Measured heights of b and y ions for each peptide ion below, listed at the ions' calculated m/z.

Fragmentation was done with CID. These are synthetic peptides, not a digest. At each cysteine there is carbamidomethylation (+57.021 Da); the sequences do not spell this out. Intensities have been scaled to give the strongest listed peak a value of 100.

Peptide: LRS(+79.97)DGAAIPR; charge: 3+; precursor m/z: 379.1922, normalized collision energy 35
    136.5895;2 <y2++>
    175.1190;6 <y1+>
    193.1315;5 <y3++>
    228.6501;17 <y4++>
    264.1686;4 <y5++>
    272.1717;100 <y2+>
    276.6125;3 <b4++>
    292.6794;16 <y6++>
    305.1233;3 <b5++>
    340.6418;22 <b6++>
    350.1928;2 <y7++>
    385.2558;32 <y3+>
    432.7024;18 <b8++>
    433.6920;1 <y8++>
    456.2929;67 <y4+>
    511.7426;6 <y9++>
    527.3300;2 <y5+>
    552.2178;3 <b4+>
    584.3515;3 <y6+>
    609.2392;4 <b5+>
    680.2763;15 <b6+>
    751.3134;11 <b7+>

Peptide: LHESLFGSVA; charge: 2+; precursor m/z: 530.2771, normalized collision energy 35
    189.1234;9 <y2+>
    333.1768;9 <y4+>
    436.2191;11 <b8++>
    473.7351;3 <y9++>
    480.2453;17 <y5+>
    485.7533;100 <b9++>
    580.3090;14 <b5+>
    727.3774;23 <b6+>
    784.3988;9 <b7+>
    871.4308;34 <b8+>
    970.4993;3 <b9+>

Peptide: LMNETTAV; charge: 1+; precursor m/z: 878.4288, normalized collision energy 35
    391.2187;2 <y4+>
    488.2173;7 <b4+>
    589.2650;16 <b5+>
    634.3043;6 <y6+>
    690.3127;21 <b6+>
    761.3498;100 <b7+>

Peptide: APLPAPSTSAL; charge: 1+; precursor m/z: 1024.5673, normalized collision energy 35
    379.2340;2 <b4+>
    450.2711;5 <b5+>
    575.3035;65 <y6+>
    634.3559;2 <b7+>
    646.3406;3 <y7+>
    735.4036;4 <b8+>
    743.3934;100 <y8+>
    822.4356;6 <b9+>
    856.4775;17 <y9+>
    893.4727;16 <b10+>
    953.5302;4 <y10+>

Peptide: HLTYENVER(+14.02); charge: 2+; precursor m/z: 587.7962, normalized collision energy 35
    189.1346;8 <y1+>
    251.1503;50 <b2+>
    318.1772;3 <y2+>
    352.1979;5 <b3+>
    417.2456;6 <y3+>
    429.2112;1 <b7++>
    493.7325;1 <b8++>
    515.2612;2 <b4+>
    519.2667;1 <y8++>
    531.2885;13 <y4+>
    644.3038;3 <b5+>
    660.3311;5 <y5+>
    758.3468;2 <b6+>
    823.3945;21 <y6+>
    857.4152;2 <b7+>
    924.4421;100 <y7+>
    986.4578;7 <b8+>
    1037.5262;14 <y8+>

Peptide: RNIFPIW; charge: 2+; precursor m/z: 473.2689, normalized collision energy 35
    205.0972;62 <y1+>
    314.6819;6 <b5++>
    318.1812;4 <y2+>
    371.2239;5 <b6++>
    384.2354;3 <b3+>
    415.2340;23 <y3+>
    531.3038;19 <b4+>
    562.3024;3 <y4+>
    628.3566;5 <b5+>
    741.4406;100 <b6+>

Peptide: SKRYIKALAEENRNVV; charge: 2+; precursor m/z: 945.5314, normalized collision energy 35
    372.2354;18 <b3+>
    480.8031;5 <b8++>
    487.2987;5 <y4+>
    535.2987;10 <b4+>
    601.3416;100 <y5+>
    621.8437;2 <y11++>
    645.3643;8 <b11++>
    648.3828;20 <b5+>
    730.3842;50 <y6+>
    759.9174;22 <y13++>
    776.4777;35 <b6+>
    780.4363;48 <b13++>
    837.9680;70 <y14++>
    847.5148;20 <b7+>
    859.4268;15 <y7+>
    886.9919;40 <b15++>
    902.0154;12 <y15++>
    930.4639;60 <y8+>
    960.5989;15 <b8+>
    1031.6360;22 <b9+>
    1043.5480;30 <y9+>
    1114.5851;38 <y10+>
    1160.6786;88 <b10+>
    1242.6801;30 <y11+>
    1289.7212;100 <b11+>
    1355.7642;18 <y12+>
    1403.7642;8 <b12+>
    1518.8275;50 <y13+>

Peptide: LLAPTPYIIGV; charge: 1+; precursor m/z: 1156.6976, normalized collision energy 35
    496.3130;2 <b5+>
    661.3920;48 <y6+>
    756.4291;27 <b7+>
    762.4396;2 <y7+>
    859.4924;100 <y8+>
    869.5131;66 <b8+>
    930.5295;61 <y9+>
    982.5972;86 <b9+>
    1039.6187;17 <b10+>

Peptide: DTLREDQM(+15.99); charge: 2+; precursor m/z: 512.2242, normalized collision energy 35
    166.0532;31 <y1+>
    217.0819;11 <b2+>
    294.1118;14 <y2+>
    330.1660;2 <b3+>
    347.6449;5 <y5++>
    365.6719;2 <b6++>
    404.1869;18 <y6++>
    409.1388;13 <y3+>
    429.7012;7 <b7++>
    454.7108;8 <y7++>
    486.2671;49 <b4+>
    538.1813;12 <y4+>
    615.3097;14 <b5+>
    694.2825;33 <y5+>
    730.3366;40 <b6+>
    807.3665;30 <y6+>
    858.3952;100 <b7+>

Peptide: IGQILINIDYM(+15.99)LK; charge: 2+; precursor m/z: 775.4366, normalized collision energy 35
    260.1969;2 <y2+>
    299.1714;16 <b3+>
    407.2323;8 <y3+>
    412.2554;17 <b4+>
    525.3395;38 <b5+>
    570.2956;21 <y4+>
    626.3545;1 <y10++>
    638.4236;37 <b6+>
    685.3225;46 <y5+>
    690.3838;7 <y11++>
    718.8945;6 <y12++>
    752.4665;10 <b7+>
    798.4066;20 <y6+>
    865.5505;14 <b8+>
    912.4495;100 <y7+>
    980.5775;16 <b9+>
    1025.5336;89 <y8+>
    1138.6177;62 <y9+>
    1143.6409;7 <b10+>
    1251.7018;19 <y10+>
    1290.6763;5 <b11+>
    1403.7603;8 <b12+>

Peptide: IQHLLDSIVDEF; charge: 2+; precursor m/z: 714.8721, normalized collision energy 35
    295.1288;8 <y2+>
    360.7056;1 <b6++>
    410.1558;18 <y3+>
    460.7636;4 <b8++>
    492.2929;5 <b4+>
    509.2242;28 <y4+>
    510.2979;15 <b9++>
    567.8113;26 <b10++>
    594.3008;3 <y10++>
    605.3770;11 <b5+>
    622.3083;12 <y5+>
    632.3326;100 <b11++>
    658.3301;5 <y11++>
    720.4039;4 <b6+>
    807.4359;11 <b7+>
    824.3672;2 <y7+>
    920.5200;63 <b8+>
    937.4513;2 <y8+>
    1019.5884;94 <b9+>
    1134.6154;29 <b10+>
    1263.6580;10 <b11+>

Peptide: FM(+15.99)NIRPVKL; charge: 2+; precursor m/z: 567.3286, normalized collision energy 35
    260.1969;30 <y2+>
    295.1111;30 <b2+>
    359.2653;1 <y3+>
    388.1996;4 <b6++>
    409.1540;19 <b3+>
    420.2767;9 <y7++>
    437.7338;22 <b7++>
    456.3181;42 <y4+>
    493.7944;31 <y8++>
    501.7813;81 <b8++>
    522.2381;27 <b4+>
    612.4191;53 <y5+>
    678.3392;70 <b5+>
    725.5032;16 <y6+>
    775.3920;4 <b6+>
    839.5461;82 <y7+>
    874.4604;100 <b7+>
    986.5815;1 <y8+>
    1002.5554;4 <b8+>

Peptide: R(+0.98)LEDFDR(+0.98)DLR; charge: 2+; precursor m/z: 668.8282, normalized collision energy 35
    271.1765;24 <b2+>
    288.2030;65 <y2+>
    338.1747;5 <y5++>
    400.2191;15 <b3+>
    403.2299;44 <y3+>
    411.7089;7 <y6++>
    467.7169;1 <b7++>
    469.2223;9 <y7++>
    515.2460;31 <b4+>
    525.2303;7 <b8++>
    533.7437;22 <y8++>
    560.3151;37 <y4+>
    581.7724;18 <b9++>
    590.2856;58 <y9++>
    662.3144;10 <b5+>
    675.3420;43 <y5+>
    777.3414;20 <b6+>
    822.4105;32 <y6+>
    934.4265;18 <b7+>
    937.4374;87 <y7+>
    1049.4535;60 <b8+>
    1066.4800;100 <y8+>
    1162.5375;14 <b9+>
    1179.5641;15 <y9+>